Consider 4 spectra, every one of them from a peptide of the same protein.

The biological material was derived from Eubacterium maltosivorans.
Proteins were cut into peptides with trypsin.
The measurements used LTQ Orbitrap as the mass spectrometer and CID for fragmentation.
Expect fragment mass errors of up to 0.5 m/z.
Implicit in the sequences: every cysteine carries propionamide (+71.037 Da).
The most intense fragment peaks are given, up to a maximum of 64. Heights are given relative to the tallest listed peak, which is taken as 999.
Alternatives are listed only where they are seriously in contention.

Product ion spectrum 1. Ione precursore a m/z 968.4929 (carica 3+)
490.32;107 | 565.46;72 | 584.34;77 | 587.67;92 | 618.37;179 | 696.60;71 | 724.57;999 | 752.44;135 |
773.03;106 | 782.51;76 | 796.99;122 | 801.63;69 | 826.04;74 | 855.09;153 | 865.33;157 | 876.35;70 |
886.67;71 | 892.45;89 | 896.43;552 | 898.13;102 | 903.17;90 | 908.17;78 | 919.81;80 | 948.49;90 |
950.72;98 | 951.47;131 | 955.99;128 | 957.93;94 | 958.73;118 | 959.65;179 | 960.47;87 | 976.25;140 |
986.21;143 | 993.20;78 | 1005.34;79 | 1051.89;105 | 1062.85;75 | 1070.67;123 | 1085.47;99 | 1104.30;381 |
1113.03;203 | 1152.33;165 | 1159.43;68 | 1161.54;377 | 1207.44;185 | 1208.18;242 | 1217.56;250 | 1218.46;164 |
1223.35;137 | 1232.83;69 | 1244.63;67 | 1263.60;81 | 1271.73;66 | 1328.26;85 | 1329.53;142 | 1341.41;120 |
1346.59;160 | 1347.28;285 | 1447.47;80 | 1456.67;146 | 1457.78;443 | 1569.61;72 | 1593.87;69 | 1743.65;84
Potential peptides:
#1 IVEKINSTLDEVDPDNKQIFDQNTK (prob. 0.99)
Assignments:
y(4): 490.32
b(5)-H2O: 565.46
y(10)^2+: 618.37
y(12)^2+: 724.57
y(6): 752.44
y(13)-H2O^2+: 773.03
b(15)-H2O^2+: 826.04
y(22)^3+: 855.09
y(7): 865.33
y(15)^2+: 896.43
b(24)^3+: 919.81
b(17)^2+: 955.99
y(8): 993.20
a(10): 1085.47
y(19)^2+: 1104.30
y(20)^2+: 1161.54
b(21)^2+: 1207.44
y(21)^2+ or y(10)-H2O: 1217.56
b(22)^2+: 1271.73
y(23)^2+: 1346.59
y(12): 1447.47
b(13): 1456.67

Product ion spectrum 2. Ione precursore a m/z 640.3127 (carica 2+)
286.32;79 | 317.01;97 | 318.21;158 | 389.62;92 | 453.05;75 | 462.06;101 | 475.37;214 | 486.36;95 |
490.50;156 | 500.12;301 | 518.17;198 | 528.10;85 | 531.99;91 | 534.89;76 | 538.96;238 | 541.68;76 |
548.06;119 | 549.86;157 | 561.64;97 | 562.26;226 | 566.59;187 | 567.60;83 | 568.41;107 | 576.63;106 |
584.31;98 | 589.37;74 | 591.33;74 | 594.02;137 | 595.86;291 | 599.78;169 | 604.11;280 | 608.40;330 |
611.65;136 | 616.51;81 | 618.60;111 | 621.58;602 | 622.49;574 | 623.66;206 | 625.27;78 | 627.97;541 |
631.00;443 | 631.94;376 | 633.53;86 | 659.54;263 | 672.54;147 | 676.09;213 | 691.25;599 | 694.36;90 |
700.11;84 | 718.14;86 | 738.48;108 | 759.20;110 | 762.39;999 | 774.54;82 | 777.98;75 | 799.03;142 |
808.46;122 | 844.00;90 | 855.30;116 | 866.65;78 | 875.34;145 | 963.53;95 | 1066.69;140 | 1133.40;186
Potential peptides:
#1 MADSIAESTGAVK (prob. 0.99)
Assignments:
y(3): 317.01
b(3): 318.21
y(5): 475.37
b(5)-H2O: 500.12
b(5): 518.17
y(6): 562.26
b(6): 589.37
p-H2O^2+: 631.00
y(7): 691.25
b(7): 718.14
y(8): 762.39
y(9): 875.34
b(10): 963.53
b(12): 1133.40

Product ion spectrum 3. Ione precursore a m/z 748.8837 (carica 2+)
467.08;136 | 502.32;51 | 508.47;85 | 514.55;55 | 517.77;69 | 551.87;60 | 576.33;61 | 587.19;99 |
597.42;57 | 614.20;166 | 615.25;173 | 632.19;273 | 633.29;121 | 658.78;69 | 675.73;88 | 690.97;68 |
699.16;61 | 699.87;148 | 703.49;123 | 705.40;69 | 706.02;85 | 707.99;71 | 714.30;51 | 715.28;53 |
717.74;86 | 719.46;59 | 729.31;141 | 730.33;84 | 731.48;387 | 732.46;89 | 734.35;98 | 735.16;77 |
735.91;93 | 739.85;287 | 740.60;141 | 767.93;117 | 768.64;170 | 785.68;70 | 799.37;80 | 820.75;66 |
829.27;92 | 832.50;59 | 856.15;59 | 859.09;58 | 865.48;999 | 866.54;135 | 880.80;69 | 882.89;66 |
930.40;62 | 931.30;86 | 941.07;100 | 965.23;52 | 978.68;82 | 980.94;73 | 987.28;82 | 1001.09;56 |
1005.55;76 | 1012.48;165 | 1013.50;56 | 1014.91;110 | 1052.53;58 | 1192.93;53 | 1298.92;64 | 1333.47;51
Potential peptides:
#1 VVATNFPPYDFAR (prob. 0.99)
Assignments:
b(5)-H2O: 467.08
b(6)-H2O or y(10)^2+: 614.20
b(6)-NH3: 615.25
b(6): 632.19
b(6) isotope: 633.29
b(7): 729.31
b(7) isotope: 730.33
p-H2O^2+: 739.85
y(7): 865.48
y(7) isotope: 866.54
y(8): 1012.48
y(8) isotope: 1013.50

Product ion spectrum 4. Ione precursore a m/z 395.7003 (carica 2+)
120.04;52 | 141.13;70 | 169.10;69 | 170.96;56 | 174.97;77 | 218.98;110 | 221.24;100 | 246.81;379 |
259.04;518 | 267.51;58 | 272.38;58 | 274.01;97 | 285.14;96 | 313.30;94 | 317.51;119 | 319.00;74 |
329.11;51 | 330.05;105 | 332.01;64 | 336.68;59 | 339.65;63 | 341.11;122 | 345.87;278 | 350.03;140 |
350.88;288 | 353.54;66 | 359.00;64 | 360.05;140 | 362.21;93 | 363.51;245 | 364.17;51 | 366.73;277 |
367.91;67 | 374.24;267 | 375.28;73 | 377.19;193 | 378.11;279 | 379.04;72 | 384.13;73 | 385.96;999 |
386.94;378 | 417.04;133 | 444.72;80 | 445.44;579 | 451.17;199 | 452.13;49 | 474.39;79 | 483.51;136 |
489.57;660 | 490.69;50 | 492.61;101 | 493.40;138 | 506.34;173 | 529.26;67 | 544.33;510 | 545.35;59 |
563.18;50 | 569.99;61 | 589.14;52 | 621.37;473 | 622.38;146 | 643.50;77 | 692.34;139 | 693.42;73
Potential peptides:
#1 DMVAGAAR (prob. 0.99)
Assignments:
y(1): 174.97
a(2): 218.98
b(2): 246.81
b(3): 345.87
y(4): 374.24
y(4) isotope: 375.28
b(4): 417.04
y(5): 445.44
y(6): 544.33

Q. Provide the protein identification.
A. Zinc ABC transporter substrate-binding protein (CPZ25_015310, A0A4P9CAK8).

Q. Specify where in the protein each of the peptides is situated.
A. VVATNFPPYDFAR (41-53), IVEKINSTLDEVDPDNKQIFDQNTK (169-193), DMVAGAAR (208-215), MADSIAESTGAVK (280-292).

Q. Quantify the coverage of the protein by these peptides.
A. 59 out of 328 residues (18%).